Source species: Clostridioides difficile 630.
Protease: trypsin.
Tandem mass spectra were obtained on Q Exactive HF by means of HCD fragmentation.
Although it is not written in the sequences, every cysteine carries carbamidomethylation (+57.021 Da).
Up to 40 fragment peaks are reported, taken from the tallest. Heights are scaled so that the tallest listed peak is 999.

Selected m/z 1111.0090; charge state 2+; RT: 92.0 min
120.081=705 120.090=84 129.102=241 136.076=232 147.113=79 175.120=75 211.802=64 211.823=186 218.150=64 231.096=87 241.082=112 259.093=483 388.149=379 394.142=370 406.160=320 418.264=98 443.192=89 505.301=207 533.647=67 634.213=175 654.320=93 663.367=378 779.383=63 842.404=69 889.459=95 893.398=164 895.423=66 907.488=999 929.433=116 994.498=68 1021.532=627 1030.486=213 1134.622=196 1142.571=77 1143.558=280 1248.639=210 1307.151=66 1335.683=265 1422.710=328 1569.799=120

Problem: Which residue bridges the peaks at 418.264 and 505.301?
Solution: The separation is 87.037, consistent with serine (S) at residue mass 87.032.

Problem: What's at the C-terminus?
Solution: Lysine, symbol K.

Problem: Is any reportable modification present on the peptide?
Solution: No, nothing to report.

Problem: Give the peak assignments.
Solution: y1 +K = 147.113, y2 +A = 218.150, y4 +SL = 418.264, y5 +S = 505.301, y7 +GT = 663.367, y9 +PF = 907.488, y10 +N = 1021.532, y11 +I = 1134.622, y12 +N = 1248.639, y13 +S = 1335.683, y14 +S = 1422.710, y15 +F = 1569.799, b2 +EE = 259.093, b3 +F = 406.160, y1-H2O = 129.102, b2-H2O = 241.082, b3-H2O = 388.149, b5-H2O = 634.213, a2 = 231.096, internal FMD = 394.142, Imm-F = 120.081

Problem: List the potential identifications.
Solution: EEFMDFSSNINPFGTSSLAK, high, 99%

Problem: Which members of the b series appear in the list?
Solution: b2 and b3.

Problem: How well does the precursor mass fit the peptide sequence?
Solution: The error is -0.5 ppm relative to the theoretical m/z of 1111.0095.

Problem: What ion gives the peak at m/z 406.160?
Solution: The ion b3 gives the peak at m/z 406.160; it corresponds to the first 3 residues (EEF), charge 1+.